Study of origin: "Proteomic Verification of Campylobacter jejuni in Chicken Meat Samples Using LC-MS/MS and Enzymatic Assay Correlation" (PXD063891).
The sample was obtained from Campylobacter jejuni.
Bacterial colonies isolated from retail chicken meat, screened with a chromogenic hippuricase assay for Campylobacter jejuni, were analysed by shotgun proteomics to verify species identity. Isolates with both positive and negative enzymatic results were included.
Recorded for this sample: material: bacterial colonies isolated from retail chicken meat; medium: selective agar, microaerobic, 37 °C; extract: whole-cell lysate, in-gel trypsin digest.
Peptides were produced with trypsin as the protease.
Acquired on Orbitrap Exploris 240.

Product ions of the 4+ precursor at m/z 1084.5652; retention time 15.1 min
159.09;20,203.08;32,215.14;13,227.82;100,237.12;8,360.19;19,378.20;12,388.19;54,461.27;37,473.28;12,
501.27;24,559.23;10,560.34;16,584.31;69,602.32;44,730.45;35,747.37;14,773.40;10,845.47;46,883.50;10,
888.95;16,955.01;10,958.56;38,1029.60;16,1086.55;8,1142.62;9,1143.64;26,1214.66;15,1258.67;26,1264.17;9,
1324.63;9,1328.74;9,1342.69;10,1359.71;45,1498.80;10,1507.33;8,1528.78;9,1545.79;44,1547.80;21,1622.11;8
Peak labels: b5-H2O+ = 584.31, b3+ = 388.19, y9+ = 845.47, y14+ = 1359.71, y15+ = 1545.79, b5+ = 602.32, y10+ = 958.56, y5+ = 461.27, y8+ = 730.45, y13+ = 1258.67, y12+ = 1143.64, b4+ = 501.27, imm W = 159.09, a3+ = 360.19, y11+ = 1029.60, y6+ = 560.34, y23++ = 1214.66, b6-H2O+ = 747.37, LT internal = 215.14, YLT internal = 378.20, a4+ = 473.28, y15++ = 773.40, y14-NH3+ = 1342.69, y15-NH3+ = 1528.78
Best hit: (-17.03)-QLYLTYTDENVATSVILGKQQLNTIWTDNAIDGLVGTGVK
Confidence in the match: highly likely, 90%
Other possibilities: none
Modified residues: cyclisation to pyroglutamate on the N-terminus
Elemental formula: C194H308N48O64
Monoisotopic mass: 4334.2322 Da
Precursor mass error: -0.1 ppm
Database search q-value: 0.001
Neutral mass: 4334.232 Da